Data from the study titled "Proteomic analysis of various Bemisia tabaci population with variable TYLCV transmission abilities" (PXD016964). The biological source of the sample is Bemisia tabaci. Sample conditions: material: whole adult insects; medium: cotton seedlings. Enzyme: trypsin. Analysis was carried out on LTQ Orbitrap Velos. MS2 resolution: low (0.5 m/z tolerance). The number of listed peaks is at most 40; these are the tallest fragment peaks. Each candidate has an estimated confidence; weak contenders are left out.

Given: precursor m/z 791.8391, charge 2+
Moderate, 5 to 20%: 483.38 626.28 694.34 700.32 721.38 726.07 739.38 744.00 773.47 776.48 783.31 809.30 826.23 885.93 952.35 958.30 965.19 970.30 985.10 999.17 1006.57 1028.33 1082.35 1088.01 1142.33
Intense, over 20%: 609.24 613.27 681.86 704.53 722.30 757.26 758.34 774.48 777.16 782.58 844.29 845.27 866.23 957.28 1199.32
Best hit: GYYGNALSGSPYGC(+45.99)K
Chance of being right: 99%
Modifications: methylthio (MMTS) blocking on C14; Chemical formula: C69H99N17O22S2; Precursor mass error: +2.8 ppm; Explained intensity: 56%; Cleavages seen: 9 of 14; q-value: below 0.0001; Source protein: Laminin subunit gamma-2 (BEMITA_LOCUS5419, A0A9P0G4M0); Protein's organism: Bemisia tabaci; Neutral mass: 1581.664 Da
Interpreted peaks:
  613.27 y5
  700.32 y6
  757.26 y7
  844.29 y8
  957.28 y9
  1028.33 y10
  1142.33 y11
  1199.32 y12
  681.86 y13^2
  626.28 b6
  739.38 b7
  826.23 b8
  970.30 b10
  609.24 b6-17
  721.38 b7-18
  809.30 b8-17
  952.35 b10-18
  782.58 prec-18^2
  758.34 y7+i
  845.27 y8+i
  958.30 y9+i